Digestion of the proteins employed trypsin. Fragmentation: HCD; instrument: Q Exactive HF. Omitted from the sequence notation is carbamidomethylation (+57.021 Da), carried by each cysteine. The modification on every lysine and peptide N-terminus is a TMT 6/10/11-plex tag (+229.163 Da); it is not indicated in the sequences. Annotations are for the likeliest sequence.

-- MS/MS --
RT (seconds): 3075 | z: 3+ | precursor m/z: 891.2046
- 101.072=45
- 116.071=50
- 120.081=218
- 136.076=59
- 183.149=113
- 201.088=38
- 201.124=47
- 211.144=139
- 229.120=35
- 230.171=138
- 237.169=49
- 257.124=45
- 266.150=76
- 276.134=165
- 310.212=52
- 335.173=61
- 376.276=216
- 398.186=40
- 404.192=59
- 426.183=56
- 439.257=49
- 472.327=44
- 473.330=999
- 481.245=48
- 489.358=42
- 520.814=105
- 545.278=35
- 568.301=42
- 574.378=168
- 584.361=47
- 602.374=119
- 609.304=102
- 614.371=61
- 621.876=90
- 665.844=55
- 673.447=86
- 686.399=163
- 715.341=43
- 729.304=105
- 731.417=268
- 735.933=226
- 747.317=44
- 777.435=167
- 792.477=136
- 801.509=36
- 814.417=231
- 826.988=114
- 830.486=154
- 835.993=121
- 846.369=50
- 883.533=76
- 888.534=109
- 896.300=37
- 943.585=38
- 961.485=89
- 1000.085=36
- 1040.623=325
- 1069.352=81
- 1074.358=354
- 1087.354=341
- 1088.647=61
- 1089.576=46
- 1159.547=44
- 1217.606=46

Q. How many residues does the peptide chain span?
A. The peptide has 18 residues.

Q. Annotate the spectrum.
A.
* 101.07 = imm Q
* 201.12 = internal IS
* 229.12 = internal LD
* 230.17 = whole tag
* 237.17 = y_2²⁺
* 376.28 = y_1
* 473.33 = y_2
* 574.38 = y_3
* 621.88 = b_7²⁺
* 673.45 = y_4
* 686.40 = b_8²⁺
* 735.93 = b_9²⁺
* 792.48 = b_10²⁺
* 801.51 = y_5
* 826.99 = b_11-H2O²⁺
* 835.99 = b_11²⁺
* 888.53 = y_6
* 1000.09 = b_14²⁺
* 1088.65 = y_8

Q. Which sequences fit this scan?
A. AKNEILDEVISLSQVTPK
Posterior probability: 0.99

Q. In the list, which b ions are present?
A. b7, b8, b9, b10, b11 and b14.